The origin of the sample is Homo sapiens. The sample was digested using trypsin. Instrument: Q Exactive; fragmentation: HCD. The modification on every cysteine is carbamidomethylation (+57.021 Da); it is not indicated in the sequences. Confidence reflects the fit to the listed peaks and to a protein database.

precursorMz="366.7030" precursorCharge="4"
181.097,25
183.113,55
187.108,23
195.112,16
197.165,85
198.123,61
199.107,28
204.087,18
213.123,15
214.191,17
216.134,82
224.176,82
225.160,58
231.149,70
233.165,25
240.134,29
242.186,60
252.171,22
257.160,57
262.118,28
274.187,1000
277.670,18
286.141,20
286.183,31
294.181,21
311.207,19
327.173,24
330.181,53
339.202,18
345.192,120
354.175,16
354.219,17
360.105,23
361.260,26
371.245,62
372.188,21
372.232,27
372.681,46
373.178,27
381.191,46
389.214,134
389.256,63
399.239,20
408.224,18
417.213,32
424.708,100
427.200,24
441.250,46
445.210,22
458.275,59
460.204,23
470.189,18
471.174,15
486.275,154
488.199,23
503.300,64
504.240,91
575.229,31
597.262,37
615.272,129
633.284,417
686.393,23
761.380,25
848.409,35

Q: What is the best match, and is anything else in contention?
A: KLFNLSKEDDVR (confident, 99%)

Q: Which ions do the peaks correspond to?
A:
- 195.112: y3 2+
- 198.123: int(SK-H2O)
- 214.191: a2
- 216.134: int(SK)
- 224.176: b2-H2O
- 225.160: b2-NH3
- 242.186: b2
- 257.160: y2-NH3
- 262.118: int(FN)
- 274.187: y2
- 360.105: int(EDD)
- 361.260: a3
- 371.245: b3-H2O
- 372.188: y3-NH3
- 372.232: b3-NH3
- 372.681: y6-NH3 2+
- 381.191: y6 2+
- 389.214: y3
- 389.256: b3
- 424.708: y7 2+
- 460.204: int(SKED)
- 486.275: b4-NH3
- 488.199: int(KEDD)
- 503.300: b4
- 504.240: y4
- 615.272: y5-H2O
- 633.284: y5
- 686.393: b6-NH3
- 761.380: y6
- 848.409: y7

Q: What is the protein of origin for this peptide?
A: Small ribosomal subunit protein eS6 (RPS6, P62753), residues 143 to 154.